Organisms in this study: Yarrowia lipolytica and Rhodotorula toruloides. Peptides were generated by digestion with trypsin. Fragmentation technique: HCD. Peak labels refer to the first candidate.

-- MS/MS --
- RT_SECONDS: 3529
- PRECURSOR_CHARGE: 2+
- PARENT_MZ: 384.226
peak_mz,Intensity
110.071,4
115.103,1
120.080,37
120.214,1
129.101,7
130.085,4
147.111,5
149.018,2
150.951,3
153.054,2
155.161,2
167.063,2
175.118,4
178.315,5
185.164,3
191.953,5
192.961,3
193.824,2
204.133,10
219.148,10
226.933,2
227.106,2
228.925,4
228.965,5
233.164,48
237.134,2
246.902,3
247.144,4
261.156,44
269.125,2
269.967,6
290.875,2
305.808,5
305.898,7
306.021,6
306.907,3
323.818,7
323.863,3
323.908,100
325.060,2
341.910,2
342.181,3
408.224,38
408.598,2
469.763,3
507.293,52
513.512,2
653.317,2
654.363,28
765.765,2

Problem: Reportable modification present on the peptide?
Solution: No modifications to list.

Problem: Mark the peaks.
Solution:
y1 147.111
y2 204.133
y4 408.224
y6 654.363
b2 261.156
b4 507.293
y1-H2O 129.101
y1-NH3 130.085
a2 233.164
FV-CO internal 219.148
FV internal 247.144
immonium F 120.080

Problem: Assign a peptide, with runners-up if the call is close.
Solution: LFVFGGK
Confidence: 0.99

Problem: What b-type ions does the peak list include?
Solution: b2 and b4.

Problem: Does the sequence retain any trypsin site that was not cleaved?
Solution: Count: 0.

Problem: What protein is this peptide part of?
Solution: RHTO0S06e02476g1_1 (RHTO0S_06e02476g, A0A061AWF4, Rhodotorula toruloides), residues 511 to 517; number of other genes with the same peptide: 3.